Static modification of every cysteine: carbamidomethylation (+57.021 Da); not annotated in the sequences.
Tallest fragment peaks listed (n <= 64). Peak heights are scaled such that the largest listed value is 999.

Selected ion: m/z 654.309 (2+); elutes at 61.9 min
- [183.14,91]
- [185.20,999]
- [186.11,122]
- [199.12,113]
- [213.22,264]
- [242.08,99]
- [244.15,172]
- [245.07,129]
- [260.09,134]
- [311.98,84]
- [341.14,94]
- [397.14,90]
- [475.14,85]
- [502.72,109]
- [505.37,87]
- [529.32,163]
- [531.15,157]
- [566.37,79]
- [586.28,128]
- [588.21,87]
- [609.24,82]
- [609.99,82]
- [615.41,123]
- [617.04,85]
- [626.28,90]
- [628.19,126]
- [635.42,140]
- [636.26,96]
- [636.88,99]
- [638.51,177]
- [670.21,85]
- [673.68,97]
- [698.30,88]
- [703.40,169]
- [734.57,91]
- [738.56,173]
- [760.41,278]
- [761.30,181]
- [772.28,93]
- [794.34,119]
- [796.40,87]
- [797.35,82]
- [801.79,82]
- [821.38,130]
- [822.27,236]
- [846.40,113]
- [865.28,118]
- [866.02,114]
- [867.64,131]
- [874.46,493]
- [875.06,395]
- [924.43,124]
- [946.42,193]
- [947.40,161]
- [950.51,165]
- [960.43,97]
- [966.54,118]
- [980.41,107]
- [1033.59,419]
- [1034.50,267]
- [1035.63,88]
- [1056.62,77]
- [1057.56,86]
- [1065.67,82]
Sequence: EDIQ[Deamidated]SVMTEVR - 0.55
Observed mass: 1306.603 Da
Peak assignments: 245.07 [b2] | 635.42 [y5] | 734.57 [y6] | 821.38 [y7] | 950.51 [y8]

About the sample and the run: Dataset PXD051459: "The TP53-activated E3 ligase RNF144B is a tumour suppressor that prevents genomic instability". The sample material stems from Mus musculus. Experimental condition: material: oncogene-expressing (E1A, HRas G12V) mouse embryonic fibroblasts; genotype: control shRNA (Renilla); medium: DMEM with 10% FBS. Protease for the digest: trypsin. Instrument and fragmentation method: Orbitrap Eclipse, HCD. MS2 resolution: low (0.5 m/z tolerance).